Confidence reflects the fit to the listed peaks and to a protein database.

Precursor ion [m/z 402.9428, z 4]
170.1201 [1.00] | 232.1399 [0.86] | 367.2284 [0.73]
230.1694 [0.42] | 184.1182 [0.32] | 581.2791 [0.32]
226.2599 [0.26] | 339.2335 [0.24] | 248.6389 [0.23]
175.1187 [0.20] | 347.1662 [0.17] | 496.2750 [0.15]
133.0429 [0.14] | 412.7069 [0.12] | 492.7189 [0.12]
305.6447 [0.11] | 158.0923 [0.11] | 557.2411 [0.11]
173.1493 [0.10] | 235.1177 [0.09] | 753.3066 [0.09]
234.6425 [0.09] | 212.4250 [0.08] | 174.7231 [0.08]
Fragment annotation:
175.1187	y1 +R
232.1399	y2 +G
347.1662	y3 +N(deam)
581.2791	y5 +PH
412.7069	y7^2 +SR
492.7189	y8^2 +C(cam)
557.2411	y9^2 +E
367.2284	b1 +(tmt)-H
184.1182	b1^2
496.2750	b2 +E
248.6389	b2^2
158.0923	y1-17
339.2335	a1
235.1177	internal-PH
133.0429	immonium C(cam)
230.1694	tag ion
Best match: (tmt)-HEEC(cam)SRPHN(deam)GR, probability 0.99
PTMs: a TMT 6/10/11-plex tag on the N-terminus, carbamidomethylation on C4 and deamidation on N9; Formula: C61[13C]4H102N23[15N]O22S; Theoretical neutral mass: 1607.7426 Da; Bonds covered: 8 of 10; Species: Homo sapiens; Observed mass: 1607.742 Da

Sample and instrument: The sample was sourced from Homo sapiens. Recorded for this sample: strain: SaOS-2; material: osteosarcoma cells; tmt mix: MST4 overexpression and empty vector control, three replicates each. Proteins were digested with trypsin. Fragmentation by HCD; spectra measured on Orbitrap Fusion.